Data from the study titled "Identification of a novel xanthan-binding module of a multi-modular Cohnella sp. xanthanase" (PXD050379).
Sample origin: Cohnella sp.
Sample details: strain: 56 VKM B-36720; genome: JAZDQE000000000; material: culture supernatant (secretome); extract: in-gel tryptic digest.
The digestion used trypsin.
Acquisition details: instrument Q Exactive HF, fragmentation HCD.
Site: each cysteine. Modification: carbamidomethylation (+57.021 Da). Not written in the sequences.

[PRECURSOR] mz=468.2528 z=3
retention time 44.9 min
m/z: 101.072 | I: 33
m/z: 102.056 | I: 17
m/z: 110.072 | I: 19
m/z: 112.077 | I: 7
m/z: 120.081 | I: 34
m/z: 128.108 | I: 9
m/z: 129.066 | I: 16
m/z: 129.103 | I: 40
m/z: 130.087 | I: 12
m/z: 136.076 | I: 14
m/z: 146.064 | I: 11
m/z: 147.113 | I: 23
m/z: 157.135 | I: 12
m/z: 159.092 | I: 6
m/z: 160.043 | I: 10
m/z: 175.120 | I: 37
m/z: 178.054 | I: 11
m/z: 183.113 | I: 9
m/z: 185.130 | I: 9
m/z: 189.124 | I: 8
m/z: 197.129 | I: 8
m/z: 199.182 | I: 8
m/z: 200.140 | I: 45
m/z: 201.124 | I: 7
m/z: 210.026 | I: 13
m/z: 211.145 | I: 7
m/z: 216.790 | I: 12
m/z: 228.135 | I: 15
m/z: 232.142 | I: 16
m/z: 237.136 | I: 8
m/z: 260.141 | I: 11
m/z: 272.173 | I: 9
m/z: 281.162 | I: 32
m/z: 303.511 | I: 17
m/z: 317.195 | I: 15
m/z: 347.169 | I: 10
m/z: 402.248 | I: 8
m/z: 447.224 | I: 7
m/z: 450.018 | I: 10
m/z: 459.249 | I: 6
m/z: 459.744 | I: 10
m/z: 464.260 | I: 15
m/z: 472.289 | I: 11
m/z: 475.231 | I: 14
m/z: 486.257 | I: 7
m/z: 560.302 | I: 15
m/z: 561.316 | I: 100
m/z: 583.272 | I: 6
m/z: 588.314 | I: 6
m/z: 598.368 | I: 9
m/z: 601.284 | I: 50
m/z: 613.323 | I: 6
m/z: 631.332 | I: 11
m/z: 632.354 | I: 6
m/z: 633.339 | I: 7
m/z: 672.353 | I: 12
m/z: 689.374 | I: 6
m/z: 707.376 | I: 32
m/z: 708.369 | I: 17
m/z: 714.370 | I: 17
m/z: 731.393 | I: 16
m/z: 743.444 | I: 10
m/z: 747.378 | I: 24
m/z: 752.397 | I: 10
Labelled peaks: 175.120: y1, 317.195: y3, 464.260: y4, 561.316: y5, 281.162: y5^2, 689.374: y6, 459.249: y8^2, 486.257: b4, 601.284: b5, 714.370: b6, 672.353: y6-17, 583.272: b5-18, 101.072: Imm-Q, 102.056: Imm-E, 120.081: Imm-F
Candidate: KELDDLQPFAAR 99%
Modifications: none | Elemental formula: C62H99N17O20 | Calculated mass: 1401.7252 Da | Mass error: +8.1 ppm | Bond coverage: 7 of 11 | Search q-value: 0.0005 | Observed mass: 1401.737 Da | Residues whose order the peaks leave open: K1-D4